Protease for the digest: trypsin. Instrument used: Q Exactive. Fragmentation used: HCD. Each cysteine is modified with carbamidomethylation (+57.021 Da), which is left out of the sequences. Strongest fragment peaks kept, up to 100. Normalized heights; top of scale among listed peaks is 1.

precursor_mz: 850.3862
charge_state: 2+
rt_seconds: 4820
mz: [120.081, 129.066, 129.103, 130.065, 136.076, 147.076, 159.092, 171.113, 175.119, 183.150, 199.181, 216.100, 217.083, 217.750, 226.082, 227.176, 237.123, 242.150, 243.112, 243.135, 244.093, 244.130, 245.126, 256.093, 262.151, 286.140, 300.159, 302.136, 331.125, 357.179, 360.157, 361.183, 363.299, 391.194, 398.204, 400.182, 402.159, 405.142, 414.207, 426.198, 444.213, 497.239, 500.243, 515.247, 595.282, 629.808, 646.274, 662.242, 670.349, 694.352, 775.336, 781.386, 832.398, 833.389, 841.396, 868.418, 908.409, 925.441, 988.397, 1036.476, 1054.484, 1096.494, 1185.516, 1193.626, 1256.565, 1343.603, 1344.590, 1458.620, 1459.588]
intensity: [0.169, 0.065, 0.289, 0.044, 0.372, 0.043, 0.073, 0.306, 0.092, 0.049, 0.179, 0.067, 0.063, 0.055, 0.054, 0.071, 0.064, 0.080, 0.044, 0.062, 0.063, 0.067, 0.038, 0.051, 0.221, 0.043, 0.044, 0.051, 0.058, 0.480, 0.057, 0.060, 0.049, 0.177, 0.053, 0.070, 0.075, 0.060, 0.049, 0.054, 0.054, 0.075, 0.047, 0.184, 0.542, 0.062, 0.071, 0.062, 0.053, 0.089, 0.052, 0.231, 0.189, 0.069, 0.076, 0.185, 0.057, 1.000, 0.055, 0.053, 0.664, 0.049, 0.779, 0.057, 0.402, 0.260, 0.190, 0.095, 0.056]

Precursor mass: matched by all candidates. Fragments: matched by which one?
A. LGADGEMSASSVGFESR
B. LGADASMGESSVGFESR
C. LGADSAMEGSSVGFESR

Best fit: C

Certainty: near certain, 99%
Labelled peaks: y1 +R = 175.119, y2 +S = 262.151, y3 +E = 391.194, y5 +GF = 595.282, y6 +V = 694.352, y7 +S = 781.386, y8 +S = 868.418, y9 +G = 925.441, y10 +E = 1054.484, y11 +M = 1185.516, y12 +A = 1256.565, y13 +S = 1343.603, y14 +D = 1458.620, b2 +LG = 171.113, b3 +A = 242.150, b4 +D = 357.179, b5 +S = 444.213, b6 +A = 515.247, b8 +ME = 775.336, y2-NH3 = 245.126, y9-NH3 = 908.409, y10-H2O = 1036.476, b5-H2O = 426.198, b6-H2O = 497.239, b11-H2O = 988.397, internal-GA = 129.066, internal-ES = 217.083, internal-GAD = 244.093, internal-SVG = 244.130, internal-GADS = 331.125, internal-DSAM = 405.142, immonium F = 120.081